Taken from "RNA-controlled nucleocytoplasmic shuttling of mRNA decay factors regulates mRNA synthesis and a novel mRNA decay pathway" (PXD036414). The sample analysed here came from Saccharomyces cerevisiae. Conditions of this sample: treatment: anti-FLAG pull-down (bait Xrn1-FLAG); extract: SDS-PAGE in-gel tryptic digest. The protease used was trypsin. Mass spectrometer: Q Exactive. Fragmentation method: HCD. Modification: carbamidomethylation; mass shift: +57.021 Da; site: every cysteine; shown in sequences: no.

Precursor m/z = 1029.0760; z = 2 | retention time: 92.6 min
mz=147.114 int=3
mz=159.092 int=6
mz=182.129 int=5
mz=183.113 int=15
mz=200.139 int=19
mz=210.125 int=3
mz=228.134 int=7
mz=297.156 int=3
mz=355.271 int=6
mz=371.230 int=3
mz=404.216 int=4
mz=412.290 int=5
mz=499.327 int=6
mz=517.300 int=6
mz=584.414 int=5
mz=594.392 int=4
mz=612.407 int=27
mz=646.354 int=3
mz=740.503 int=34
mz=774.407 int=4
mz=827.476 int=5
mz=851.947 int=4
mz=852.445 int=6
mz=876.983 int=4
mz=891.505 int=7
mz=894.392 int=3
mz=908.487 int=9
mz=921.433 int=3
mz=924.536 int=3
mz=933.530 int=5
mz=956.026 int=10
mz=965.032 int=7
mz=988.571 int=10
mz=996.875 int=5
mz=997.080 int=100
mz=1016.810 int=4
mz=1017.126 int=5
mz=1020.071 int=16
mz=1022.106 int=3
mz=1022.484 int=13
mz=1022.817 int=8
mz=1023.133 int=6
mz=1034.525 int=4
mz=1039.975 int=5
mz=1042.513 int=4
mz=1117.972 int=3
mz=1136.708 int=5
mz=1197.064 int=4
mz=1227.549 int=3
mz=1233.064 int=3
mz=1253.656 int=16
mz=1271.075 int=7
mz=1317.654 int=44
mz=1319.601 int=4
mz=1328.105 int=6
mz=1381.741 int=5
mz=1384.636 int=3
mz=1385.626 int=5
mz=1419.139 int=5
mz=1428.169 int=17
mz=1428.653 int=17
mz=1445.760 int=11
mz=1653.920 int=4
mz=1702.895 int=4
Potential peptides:
  KLIGSIKPWLM(+15.99)EQLQEK [high, 99%]
Chemical formula: C94H157N23O26S; Precursor error: -0.8 ppm; Matched intensity: 63%; Cleavages seen: 14 of 16; Taxon: Saccharomyces cerevisiae; Precursor neutral mass: 2056.137 Da; Residues whose order the peaks leave open: P8-W9, E12-Q13
Annotated peaks: [(147.114, "y1"), (159.092, "Imm-W"), (355.271, "b3"), (371.230, "int LIGS"), (404.216, "y3"), (412.290, "b4"), (499.327, "b5"), (517.300, "y4"), (584.414, "a6"), (594.392, "b6-H2O"), (612.407, "b6"), (740.503, "b7"), (774.407, "y6"), (827.476, "b14++"), (851.947, "y14++"), (852.445, "y14++ iso1"), (891.505, "b15++"), (908.487, "y15++"), (921.433, "y7"), (956.026, "b16++"), (965.032, "y16++"), (997.080, "precursor-CH4SO++"), (1020.071, "precursor-H2O++"), (1034.525, "y8"), (1136.708, "b10"), (1253.656, "y10-CH4SO"), (1317.654, "y10"), (1445.760, "y11"), (1653.920, "b14"), (1702.895, "y14")]